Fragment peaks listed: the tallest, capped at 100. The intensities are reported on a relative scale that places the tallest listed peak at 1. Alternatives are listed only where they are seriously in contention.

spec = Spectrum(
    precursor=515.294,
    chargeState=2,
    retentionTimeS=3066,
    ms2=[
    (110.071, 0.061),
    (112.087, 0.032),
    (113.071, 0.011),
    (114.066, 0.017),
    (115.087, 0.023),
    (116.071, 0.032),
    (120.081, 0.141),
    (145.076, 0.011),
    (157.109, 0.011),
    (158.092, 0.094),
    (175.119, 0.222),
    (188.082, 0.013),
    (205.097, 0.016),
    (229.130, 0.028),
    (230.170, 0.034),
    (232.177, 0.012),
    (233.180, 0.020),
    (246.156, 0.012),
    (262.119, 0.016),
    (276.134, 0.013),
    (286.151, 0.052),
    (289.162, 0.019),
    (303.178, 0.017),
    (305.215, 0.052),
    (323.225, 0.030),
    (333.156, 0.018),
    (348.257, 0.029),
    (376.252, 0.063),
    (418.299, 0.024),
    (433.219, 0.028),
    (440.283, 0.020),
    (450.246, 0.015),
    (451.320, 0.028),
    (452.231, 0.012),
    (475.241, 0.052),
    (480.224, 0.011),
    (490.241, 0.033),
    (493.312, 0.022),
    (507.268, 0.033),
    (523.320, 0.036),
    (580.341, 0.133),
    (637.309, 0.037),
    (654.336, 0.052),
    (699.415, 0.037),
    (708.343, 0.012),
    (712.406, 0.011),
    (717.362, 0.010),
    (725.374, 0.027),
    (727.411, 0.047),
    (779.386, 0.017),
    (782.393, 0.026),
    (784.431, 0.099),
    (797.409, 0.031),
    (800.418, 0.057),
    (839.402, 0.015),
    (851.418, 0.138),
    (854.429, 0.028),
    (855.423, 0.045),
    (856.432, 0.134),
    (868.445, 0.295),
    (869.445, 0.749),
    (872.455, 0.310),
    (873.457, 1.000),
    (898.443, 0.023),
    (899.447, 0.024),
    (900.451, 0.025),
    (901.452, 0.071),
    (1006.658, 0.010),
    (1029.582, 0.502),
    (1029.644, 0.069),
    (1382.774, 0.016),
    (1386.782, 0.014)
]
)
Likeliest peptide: (+304.21)-AFGFGAR
Confidence: very strong
Mods: a TMTpro tag on the N-terminus | Formula: C42[13C]7H73N11[15N]2O11 | Monoisotopic mass: 1028.5728 Da | Bonds covered: 6 of 6 | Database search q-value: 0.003 | Residues whose order the peaks leave open: none
Fragment ions:
112.09,R-NH3 immonium
120.08,F immonium
157.11,y1-H2O
158.09,y1-NH3
175.12,y1
229.13,y2-NH3
246.16,y2
262.12,internal-GFG
276.13,internal-FGA
286.15,y3-NH3
303.18,y3
305.22,tag ion
333.16,internal-GFGA
348.26,a1
376.25,b1
433.22,y4-NH3
450.25,y4
490.24,y5-NH3
507.27,y5
523.32,b2
580.34,b3
637.31,y6-NH3
654.34,y6
699.42,a4
727.41,b4
784.43,b5
1029.58,precursor

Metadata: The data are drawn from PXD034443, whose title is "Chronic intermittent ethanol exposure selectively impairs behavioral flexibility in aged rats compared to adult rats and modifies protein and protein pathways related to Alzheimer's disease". Sample species: Rattus norvegicus. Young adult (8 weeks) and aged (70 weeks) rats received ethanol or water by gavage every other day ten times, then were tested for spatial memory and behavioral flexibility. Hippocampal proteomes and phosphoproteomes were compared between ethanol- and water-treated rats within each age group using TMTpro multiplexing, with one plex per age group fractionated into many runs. The sample: material: hippocampus; time: aged (70 weeks old at start); tmt mix: ethanol gavage and water gavage rats; fraction: 15. Enzyme: trypsin. Acquisition instrument: Q Exactive HF.